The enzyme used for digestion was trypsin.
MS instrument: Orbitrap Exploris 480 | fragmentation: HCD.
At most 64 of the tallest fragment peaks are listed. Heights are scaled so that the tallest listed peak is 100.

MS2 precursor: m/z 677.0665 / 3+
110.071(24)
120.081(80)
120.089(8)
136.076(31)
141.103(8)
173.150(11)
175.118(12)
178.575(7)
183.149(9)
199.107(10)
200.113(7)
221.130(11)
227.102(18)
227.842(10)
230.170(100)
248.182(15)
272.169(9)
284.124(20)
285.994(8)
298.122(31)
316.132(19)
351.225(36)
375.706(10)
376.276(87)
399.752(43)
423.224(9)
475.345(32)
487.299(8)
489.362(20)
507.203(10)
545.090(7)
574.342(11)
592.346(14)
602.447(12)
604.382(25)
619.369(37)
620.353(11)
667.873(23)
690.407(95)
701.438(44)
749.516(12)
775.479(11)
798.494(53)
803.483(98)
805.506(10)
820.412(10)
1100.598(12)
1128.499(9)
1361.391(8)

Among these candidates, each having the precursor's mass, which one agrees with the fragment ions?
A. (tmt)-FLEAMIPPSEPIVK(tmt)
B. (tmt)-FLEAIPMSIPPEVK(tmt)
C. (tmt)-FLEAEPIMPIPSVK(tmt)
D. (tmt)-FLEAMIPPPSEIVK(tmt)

(tmt)-FLEAIPMSIPPEVK(tmt), choice B. Compare the matched b and y ions: 4 for A, 10 for B, 4 for C and 4 for D.

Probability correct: 0.99
Ions assigned:
120.081,F immonium
199.107,int PE-28
227.102,int PE
230.170,cleaved tag
298.122,int PMS-18
316.132,int PMS
351.225,y4^2+
376.276,y1
399.752,y5^2+
423.224,int PPEV
475.345,y2
604.382,y3
619.369,b3
690.407,b4
701.438,y4
798.494,y5
803.483,b5
1100.598,b8-18